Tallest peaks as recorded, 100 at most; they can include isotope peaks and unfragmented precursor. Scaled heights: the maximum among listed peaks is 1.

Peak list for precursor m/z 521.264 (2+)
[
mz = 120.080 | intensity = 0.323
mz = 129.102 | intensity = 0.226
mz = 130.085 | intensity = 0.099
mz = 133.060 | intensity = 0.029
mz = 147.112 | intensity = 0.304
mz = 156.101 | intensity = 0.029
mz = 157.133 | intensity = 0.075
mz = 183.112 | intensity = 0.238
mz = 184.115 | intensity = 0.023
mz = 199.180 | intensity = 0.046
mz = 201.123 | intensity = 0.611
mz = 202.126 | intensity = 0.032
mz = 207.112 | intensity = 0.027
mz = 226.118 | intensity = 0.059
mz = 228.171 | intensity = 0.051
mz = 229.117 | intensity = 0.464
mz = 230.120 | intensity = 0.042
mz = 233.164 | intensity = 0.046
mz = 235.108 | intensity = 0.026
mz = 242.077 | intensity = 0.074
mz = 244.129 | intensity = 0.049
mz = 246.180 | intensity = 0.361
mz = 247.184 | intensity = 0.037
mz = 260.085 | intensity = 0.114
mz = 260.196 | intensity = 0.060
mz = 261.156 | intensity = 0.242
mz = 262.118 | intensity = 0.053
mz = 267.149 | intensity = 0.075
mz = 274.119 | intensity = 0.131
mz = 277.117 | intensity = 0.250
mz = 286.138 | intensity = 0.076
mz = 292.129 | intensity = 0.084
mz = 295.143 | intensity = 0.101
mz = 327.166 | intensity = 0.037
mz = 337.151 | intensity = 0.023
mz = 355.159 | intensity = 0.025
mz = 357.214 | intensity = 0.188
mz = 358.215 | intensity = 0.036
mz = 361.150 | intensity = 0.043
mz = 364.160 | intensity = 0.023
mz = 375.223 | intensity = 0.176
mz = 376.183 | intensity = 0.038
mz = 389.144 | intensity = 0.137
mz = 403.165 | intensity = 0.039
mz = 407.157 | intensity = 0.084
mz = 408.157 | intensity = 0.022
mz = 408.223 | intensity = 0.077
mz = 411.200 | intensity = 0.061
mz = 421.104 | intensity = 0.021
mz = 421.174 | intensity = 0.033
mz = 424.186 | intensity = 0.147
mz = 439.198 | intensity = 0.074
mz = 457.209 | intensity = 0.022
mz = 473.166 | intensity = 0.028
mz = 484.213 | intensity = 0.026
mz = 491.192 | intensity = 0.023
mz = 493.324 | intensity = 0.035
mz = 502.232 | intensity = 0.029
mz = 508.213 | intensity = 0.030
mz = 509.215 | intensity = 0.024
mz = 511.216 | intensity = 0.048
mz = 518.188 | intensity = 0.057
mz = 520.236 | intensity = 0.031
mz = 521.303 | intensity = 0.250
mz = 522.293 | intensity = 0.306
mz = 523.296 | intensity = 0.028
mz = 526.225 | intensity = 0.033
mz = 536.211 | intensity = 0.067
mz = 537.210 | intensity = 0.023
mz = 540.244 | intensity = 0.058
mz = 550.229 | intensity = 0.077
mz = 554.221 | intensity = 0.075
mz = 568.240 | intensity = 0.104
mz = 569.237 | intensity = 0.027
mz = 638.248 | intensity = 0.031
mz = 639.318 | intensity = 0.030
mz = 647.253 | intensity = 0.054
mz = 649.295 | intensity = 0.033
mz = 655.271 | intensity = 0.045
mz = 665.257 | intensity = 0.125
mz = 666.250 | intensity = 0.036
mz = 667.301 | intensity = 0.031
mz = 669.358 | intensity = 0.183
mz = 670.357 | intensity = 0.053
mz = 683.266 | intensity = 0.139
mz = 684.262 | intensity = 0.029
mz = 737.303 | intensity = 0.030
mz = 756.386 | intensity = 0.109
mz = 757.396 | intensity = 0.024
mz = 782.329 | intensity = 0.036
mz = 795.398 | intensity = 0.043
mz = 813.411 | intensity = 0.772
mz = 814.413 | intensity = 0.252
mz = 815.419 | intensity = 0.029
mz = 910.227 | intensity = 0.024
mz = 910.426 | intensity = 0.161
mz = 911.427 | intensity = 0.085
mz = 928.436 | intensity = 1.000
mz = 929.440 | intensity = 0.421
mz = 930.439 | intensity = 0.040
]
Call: IDGSFFEVK
Posterior probability: 99%
Calculated mass: 1040.5179 Da
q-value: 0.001
Neutral mass: 1040.513 Da
Order taken from the database: none
Annotated peaks:
- y8, 928.436
- y7, 813.411
- a2, 201.123
- b2, 229.117
- y8 iso1, 929.440
- y2, 246.180
- imm(F), 120.080
- y1, 147.112
- y7 iso1, 814.413
- FE internal, 277.117
- y1-H2O, 129.102
- y3-H2O, 357.214
- y5, 669.358
- y3, 375.223
- y8-H2O, 910.426
- FFE internal, 424.186
- GSF-H2O internal, 274.119
- DGS internal, 260.085
- y6, 756.386
- FF internal, 295.143
- y1-NH3, 130.085
- y8-H2O iso1, 911.427
- GSF internal, 292.129
- DGSF internal, 407.157
- b3, 286.138
- FF-CO internal, 267.149
- GSFF internal, 439.198
- DGS-H2O internal, 242.077
- y5 iso1, 670.357
- y2-H2O, 228.171
- SFFE internal, 511.216
- y7-H2O, 795.398
- b2 iso1, 230.120
- y8 iso2, 930.439
- FEV internal, 376.183
- y2 iso1, 247.184
- y3-H2O iso1, 358.215
- b6-H2O, 649.295
- a2 iso1, 202.126
- b6, 667.301
- y7 iso2, 815.419
- b5-H2O, 502.232
- SF-CO internal, 207.112
- SF internal, 235.108
- b4-H2O, 355.159
- y6 iso1, 757.396
- DGSF internal iso1, 408.157

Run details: Protease for the digest: trypsin. Spectra from Orbitrap Exploris 480, fragmentation method HCD.